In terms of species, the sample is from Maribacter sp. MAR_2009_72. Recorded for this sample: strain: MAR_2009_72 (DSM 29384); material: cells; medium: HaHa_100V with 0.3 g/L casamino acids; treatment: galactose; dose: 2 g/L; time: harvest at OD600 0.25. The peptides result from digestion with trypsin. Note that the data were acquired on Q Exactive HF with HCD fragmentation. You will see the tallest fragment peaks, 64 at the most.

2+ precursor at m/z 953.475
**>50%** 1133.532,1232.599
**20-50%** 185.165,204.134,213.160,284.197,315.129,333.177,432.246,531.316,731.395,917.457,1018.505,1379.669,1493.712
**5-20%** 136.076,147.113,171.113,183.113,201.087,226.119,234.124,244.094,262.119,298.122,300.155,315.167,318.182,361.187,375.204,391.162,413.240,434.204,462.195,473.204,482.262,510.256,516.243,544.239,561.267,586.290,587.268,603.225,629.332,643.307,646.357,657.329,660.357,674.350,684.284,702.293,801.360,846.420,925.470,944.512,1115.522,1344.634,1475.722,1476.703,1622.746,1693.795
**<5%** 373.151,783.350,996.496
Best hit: LVAENFVDTADAEVVEGK, very high
Molecular formula: C83H132N20O31
Theoretical neutral mass: 1904.9367 Da
Cleavages seen: 16 of 17
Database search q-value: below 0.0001
Neutral mass: 1904.935 Da
Residues whose order the peaks leave open: L1-V2
Assignments: 147.113 is y1 | 171.113 is internal VA | 185.165 is a2 | 201.087 is internal AE | 204.134 is y2 | 213.160 is b2 | 234.124 is internal NF-CO | 244.094 is internal EN | 262.119 is internal NF | 284.197 is b3 | 300.155 is internal VAE | 315.129 is internal AEN | 315.167 is y3-H2O | 333.177 is y3 | 361.187 is internal NFV | 373.151 is internal ENF-H2O | 391.162 is internal ENF | 413.240 is b4 | 432.246 is y4 | 462.195 is internal AENF | 510.256 is b5-NH3 | 531.316 is y5 | 646.357 is a6 | 657.329 is b6-NH3 | 660.357 is y6 | 674.350 is b6 | 731.395 is y7 | 846.420 is y8 | 917.457 is y9 | 1018.505 is y10 | 1115.522 is y11-H2O | 1133.532 is y11 | 1232.599 is y12 | 1379.669 is y13 | 1493.712 is y14 | 1622.746 is y15 | 1693.795 is y16